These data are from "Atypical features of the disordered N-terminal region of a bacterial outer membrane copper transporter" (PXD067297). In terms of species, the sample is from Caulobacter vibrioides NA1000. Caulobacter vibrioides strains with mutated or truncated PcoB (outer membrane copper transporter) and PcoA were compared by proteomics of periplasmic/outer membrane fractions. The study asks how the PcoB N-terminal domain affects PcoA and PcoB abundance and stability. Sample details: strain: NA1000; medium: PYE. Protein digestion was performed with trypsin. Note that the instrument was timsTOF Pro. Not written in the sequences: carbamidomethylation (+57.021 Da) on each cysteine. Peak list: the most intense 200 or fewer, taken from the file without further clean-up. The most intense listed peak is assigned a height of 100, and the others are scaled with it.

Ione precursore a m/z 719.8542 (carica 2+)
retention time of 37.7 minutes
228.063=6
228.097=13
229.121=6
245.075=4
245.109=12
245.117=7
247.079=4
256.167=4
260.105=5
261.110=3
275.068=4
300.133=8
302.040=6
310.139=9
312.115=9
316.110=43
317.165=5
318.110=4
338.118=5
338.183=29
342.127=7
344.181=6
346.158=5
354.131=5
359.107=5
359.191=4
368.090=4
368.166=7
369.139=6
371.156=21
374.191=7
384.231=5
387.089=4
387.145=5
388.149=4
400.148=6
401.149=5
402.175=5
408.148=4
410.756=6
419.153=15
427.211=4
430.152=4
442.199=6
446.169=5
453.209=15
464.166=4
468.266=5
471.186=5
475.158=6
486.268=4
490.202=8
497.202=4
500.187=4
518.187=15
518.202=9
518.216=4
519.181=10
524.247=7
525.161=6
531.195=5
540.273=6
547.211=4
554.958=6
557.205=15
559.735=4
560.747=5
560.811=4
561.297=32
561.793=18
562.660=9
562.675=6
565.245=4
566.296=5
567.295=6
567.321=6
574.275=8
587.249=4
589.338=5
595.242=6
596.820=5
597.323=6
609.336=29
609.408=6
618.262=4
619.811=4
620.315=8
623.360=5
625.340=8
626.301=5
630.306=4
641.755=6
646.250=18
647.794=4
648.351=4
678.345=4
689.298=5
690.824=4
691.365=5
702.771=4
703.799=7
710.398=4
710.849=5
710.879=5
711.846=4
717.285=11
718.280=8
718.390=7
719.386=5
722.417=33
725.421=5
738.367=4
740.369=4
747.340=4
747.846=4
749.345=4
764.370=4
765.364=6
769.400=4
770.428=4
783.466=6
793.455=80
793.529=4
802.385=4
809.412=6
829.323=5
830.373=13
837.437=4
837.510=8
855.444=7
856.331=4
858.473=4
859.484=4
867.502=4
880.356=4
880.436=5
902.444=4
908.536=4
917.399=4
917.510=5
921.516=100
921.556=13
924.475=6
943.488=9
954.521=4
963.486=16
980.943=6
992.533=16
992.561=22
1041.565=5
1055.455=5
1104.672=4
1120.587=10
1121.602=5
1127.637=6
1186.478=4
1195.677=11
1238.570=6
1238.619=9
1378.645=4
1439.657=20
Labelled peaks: [(609.336, "y5+"), (722.417, "y6+ +I"), (793.455, "y7+ +A"), (921.516, "y9+ +GA"), (992.561, "y10+ +A"), (1238.619, "y12+ +DM"), (619.811, "y12++"), (316.110, "b3+ +AED"), (518.187, "b5+ +MA"), (646.250, "b7+ +GA"), (717.285, "b8+ +A"), (830.373, "b9+ +I"), (500.187, "b5-H2O+"), (557.205, "b6-H2O+"), (710.849, "precursor-H2O++"), (256.167, "internal AAI"), (260.105, "internal MAG"), (318.110, "internal DMA")]
Candidates, best first:
* AEDMAGAAIYLASR, probability 0.99
Calculated mass: 1437.6922 Da
Mass error: +1.1 ppm
Share of listed intensity explained: 31%
Bonds covered: 7 of 13
From protein: D-xylose 1-dehydrogenase (CCNA_01642, A0A0H3C8G0)
Position in protein: 222-235
Species: Caulobacter vibrioides
Measured neutral mass: 1437.694 Da
Termini: one end was not made by the enzyme